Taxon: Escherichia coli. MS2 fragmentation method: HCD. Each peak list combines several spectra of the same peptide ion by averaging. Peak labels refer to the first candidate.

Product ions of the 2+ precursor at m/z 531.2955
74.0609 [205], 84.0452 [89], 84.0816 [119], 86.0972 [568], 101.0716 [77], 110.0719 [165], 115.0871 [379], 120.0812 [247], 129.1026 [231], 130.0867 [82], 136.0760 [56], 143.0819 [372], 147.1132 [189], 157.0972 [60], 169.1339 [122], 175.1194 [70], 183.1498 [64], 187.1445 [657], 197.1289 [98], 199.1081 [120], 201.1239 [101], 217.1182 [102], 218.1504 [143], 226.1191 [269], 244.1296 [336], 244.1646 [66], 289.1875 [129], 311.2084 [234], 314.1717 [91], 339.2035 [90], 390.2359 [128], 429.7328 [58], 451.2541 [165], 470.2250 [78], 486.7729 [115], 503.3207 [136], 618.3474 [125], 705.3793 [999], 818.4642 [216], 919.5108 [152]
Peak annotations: 147.1132 -> y1 +K, 218.1504 -> y2 +A, 289.1875 -> y3 +A, 390.2359 -> y4 +T, 503.3207 -> y5 +L, 618.3474 -> y6 +D, 705.3793 -> y7 +S, 818.4642 -> y8 +I, 919.5108 -> y9 +T, 143.0819 -> b2 +AA, 244.1296 -> b3 +T, 129.1026 -> y1-H2O, 130.0867 -> y1-NH3, 201.1239 -> y2-NH3, 451.2541 -> y9-H2O++, 486.7729 -> y10-H2O++, 226.1191 -> b3-H2O, 339.2035 -> b4-H2O, 115.0871 -> a2, 74.0609 -> imm(T), 84.0816 -> imm(K-NH3), 86.0972 -> imm(L/I)
Rank 1: AATISDLTAAK, 99%
PTMs: none; Molecular formula: C45H80N12O17; Calculated monoisotopic mass: 1060.5764 Da; Explained intensity: 68%; Stretches of unproven order: none